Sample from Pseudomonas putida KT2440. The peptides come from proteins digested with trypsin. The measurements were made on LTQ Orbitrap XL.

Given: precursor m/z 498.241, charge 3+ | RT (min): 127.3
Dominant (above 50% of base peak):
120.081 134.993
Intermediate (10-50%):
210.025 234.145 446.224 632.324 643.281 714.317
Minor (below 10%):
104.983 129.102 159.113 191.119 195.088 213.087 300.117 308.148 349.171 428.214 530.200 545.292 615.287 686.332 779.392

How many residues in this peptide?
14 residues long.

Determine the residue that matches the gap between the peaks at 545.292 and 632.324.
The spacing of 87.032 matches serine (S), whose residue mass is 87.032.

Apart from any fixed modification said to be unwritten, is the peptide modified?
No reportable modification.

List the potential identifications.
GHYDGLAFSVPDSK
Confidence: 99%

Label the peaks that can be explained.
120.081  imm(F)
446.224  y4
234.145  y2
714.317  b7
643.281  b6
632.324  y6
545.292  y5
779.392  y7
530.200  b5
129.102  y1-H2O
615.287  a6
195.088  b2
213.087  int(PD)
428.214  y4-H2O
300.117  int(PDS)
349.171  y3

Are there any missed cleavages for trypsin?
No.

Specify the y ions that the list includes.
y2, y3, y4, y5, y6 and y7.

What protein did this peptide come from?
N-acetyl-gamma-glutamyl-phosphate reductase 1 (argC1, Q88QQ6), residues 51 to 64.

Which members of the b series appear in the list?
b2, b5, b6 and b7.